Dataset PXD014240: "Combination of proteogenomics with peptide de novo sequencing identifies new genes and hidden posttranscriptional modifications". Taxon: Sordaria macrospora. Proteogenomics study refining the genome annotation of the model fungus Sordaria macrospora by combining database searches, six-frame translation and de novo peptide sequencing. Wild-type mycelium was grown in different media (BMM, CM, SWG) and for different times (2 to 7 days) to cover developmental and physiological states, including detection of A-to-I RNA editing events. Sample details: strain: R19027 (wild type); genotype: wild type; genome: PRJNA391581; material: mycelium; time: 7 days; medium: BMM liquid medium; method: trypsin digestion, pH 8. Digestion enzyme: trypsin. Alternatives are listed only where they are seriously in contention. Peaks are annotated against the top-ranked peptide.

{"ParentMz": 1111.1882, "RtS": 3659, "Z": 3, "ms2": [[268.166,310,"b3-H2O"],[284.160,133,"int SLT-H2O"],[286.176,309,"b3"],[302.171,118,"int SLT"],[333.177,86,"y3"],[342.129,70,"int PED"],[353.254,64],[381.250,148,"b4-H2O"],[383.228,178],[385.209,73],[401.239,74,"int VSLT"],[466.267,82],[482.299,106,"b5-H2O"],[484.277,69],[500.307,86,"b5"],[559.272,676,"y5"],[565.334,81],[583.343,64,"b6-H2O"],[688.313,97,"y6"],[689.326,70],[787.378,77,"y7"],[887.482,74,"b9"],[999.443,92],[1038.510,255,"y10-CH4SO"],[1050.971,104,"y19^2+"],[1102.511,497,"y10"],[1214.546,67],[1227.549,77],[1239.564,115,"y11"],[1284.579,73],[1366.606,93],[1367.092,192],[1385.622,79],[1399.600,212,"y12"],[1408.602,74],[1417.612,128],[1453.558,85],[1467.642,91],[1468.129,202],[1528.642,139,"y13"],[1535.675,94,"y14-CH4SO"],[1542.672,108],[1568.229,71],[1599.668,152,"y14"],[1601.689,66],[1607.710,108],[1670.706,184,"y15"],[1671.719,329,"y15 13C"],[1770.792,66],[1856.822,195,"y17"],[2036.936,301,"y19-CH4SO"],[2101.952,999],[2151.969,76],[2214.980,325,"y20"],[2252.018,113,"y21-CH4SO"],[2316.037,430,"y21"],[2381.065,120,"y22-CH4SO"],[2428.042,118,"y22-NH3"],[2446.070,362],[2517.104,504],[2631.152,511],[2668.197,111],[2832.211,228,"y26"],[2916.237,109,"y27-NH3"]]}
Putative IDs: {"VVSLTTTNAETNPFSVAAEC[Carbamidomethyl]HPAM[Oxidation]VEPEDAK": "near certain, 99%"}
Modified residues: carbamidomethylation on C20 and oxidation on M24
Intensity explained: 57%
Cleavages seen: 17 of 30
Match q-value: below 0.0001
Observed mass: 3330.543 Da